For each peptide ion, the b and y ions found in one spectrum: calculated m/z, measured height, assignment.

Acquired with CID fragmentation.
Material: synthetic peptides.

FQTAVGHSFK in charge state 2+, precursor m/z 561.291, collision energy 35
975.468 <5> b9+,
974.505 <1> y9+,
846.447 <100> y8+,
828.400 <12> b8+,
745.399 <29> y7+,
741.368 <6> b7+,
674.362 <23> y6+,
604.309 <1> b6+,
575.294 <34> y5+,
547.287 <5> b5+,
518.272 <6> y4+,
488.238 <4> b9++,
487.756 <5> y9++,
448.219 <4> b4+,
423.727 <5> y8++,
414.704 <23> b8++,
381.213 <11> y3+,
377.182 <8> b3+,
294.181 <5> y2+,
276.134 <39> b2+

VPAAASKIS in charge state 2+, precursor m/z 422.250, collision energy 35
744.425 <5> y8+,
738.451 <5> b8+,
647.372 <24> y7+,
625.367 <10> b7+,
576.335 <10> y6+,
505.298 <12> y5+,
434.261 <4> y4+,
410.240 <8> b5+,
372.716 <100> y8++,
369.729 <13> b8++,
347.229 <2> y3+,
339.203 <6> b4+,
324.190 <2> y7++,
313.187 <2> b7++,
268.166 <5> b3+,
219.134 <3> y2+,
197.128 <9> b2+

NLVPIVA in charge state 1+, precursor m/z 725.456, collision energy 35
636.408 <39> b6+,
537.340 <7> b5+,
498.329 <4> y5+,
424.255 <1> b4+,
399.260 <100> y4+,
327.203 <8> b3+

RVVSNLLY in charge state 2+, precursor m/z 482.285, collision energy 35
782.488 <100> b7+,
669.404 <29> b6+,
609.324 <5> y5+,
556.320 <5> b5+,
442.277 <2> b4+,
408.249 <5> y3+,
391.748 <68> b7++,
355.245 <2> b3+,
335.206 <4> b6++,
295.165 <17> y2+,
278.664 <1> b5++,
182.081 <51> y1+

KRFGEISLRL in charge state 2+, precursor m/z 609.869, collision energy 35
1087.637 <1> b9+,
934.536 <32> y8+,
931.536 <8> b8+,
818.452 <3> b7+,
787.467 <7> y7+,
731.420 <7> b6+,
730.446 <3> y6+,
618.336 <21> b5+,
601.403 <100> y5+,
545.822 <32> y9++,
544.322 <83> b9++,
489.293 <12> b4+,
488.319 <13> y4+,
467.771 <1> y8++,
466.272 <2> b8++,
401.287 <2> y3+,
366.214 <2> b6++,
288.203 <2> y2+,
285.203 <9> b2+

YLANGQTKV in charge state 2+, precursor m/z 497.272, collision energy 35
876.457 <7> b8+,
830.473 <4> y8+,
748.362 <7> b7+,
717.389 <100> y7+,
647.315 <9> b6+,
646.352 <18> y6+,
532.309 <9> y5+,
475.287 <5> y4+,
462.235 <6> b4+,
438.732 <19> b8++,
415.740 <2> y8++,
348.192 <9> b3+,
347.229 <5> y3+,
277.155 <41> b2+,
246.181 <4> y2+

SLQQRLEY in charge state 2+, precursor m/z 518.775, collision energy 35
855.468 <100> b7+,
836.426 <34> y6+,
726.426 <38> b6+,
708.367 <30> y5+,
613.342 <14> b5+,
580.309 <12> y4+,
475.259 <9> y7++,
457.241 <7> b4+,
428.238 <100> b7++,
424.208 <7> y3+,
418.717 <89> y6++,
363.716 <4> b6++,
354.687 <2> y5++,
329.182 <7> b3+,
311.124 <11> y2+,
290.658 <1> y4++,
201.123 <12> b2+,
182.081 <37> y1+